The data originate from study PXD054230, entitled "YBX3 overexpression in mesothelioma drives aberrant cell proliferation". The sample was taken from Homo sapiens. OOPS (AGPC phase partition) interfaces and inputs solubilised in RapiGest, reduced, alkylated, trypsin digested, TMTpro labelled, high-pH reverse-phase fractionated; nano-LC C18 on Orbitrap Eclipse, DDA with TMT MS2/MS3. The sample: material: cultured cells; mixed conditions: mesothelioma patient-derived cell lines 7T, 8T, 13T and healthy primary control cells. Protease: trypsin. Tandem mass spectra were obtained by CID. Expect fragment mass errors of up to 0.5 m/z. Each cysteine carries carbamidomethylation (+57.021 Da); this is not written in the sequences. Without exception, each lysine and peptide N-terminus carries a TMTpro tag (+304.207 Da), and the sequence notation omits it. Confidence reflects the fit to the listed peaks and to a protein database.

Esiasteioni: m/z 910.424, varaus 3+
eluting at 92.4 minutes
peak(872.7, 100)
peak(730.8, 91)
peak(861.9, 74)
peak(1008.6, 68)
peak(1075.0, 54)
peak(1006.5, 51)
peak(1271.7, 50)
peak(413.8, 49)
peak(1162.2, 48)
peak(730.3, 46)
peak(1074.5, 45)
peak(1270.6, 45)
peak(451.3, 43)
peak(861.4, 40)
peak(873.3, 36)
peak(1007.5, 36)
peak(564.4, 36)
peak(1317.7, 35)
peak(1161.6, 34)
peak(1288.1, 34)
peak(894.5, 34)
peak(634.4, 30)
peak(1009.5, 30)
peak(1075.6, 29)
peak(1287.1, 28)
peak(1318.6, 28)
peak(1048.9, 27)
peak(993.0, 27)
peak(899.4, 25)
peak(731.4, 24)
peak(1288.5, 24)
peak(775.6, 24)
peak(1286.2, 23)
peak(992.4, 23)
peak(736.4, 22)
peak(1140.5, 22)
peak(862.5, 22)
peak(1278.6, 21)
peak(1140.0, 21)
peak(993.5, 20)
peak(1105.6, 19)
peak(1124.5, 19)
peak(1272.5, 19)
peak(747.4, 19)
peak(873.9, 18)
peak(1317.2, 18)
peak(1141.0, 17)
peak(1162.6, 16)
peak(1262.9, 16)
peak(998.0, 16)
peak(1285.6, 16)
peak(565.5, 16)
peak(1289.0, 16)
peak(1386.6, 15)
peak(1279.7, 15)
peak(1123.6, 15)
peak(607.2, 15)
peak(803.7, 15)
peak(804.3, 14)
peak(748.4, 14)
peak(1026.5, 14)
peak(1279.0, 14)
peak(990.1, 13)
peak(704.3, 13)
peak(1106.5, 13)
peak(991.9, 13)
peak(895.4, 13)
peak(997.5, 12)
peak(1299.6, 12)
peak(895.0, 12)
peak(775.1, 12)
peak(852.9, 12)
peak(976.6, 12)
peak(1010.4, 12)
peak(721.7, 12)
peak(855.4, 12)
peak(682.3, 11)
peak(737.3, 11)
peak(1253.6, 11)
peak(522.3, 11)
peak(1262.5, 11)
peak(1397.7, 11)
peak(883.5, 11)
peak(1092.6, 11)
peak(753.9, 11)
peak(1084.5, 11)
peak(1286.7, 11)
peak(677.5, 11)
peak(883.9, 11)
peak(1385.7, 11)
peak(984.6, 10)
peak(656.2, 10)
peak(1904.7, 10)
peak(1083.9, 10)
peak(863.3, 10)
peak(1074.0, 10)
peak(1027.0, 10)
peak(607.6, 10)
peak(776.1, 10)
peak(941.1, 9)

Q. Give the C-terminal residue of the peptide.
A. Arginine [R].

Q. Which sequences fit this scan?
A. RYSDESGNMDFDNFISCLVR, very strong, 99%

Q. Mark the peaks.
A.
b10++	730.8
y8+	1008.6
b4++	413.8
y10+	1270.6
b12++	861.4
y7+	894.5
y5+	634.4
y8+ M+1	1009.5
b15++	1048.9
y9-H2O+	1105.6
y6+	747.4
y9+	1123.6
b11++	804.3
y9-H2O+ M+1	1106.5
b14++	991.9
y11+	1385.7

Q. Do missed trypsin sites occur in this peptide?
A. Missed after R1; count 1.

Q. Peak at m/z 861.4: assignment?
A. Peak at m/z 861.4, assigned b12++: the first 12 residues (RYSDESGNMDFD), charge 2+.

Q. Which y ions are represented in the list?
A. y5, y6, y7, y8, y9, y10 and y11.

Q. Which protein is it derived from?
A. Calpain small subunit 1 (CAPNS1, P04632), residues 216 to 235.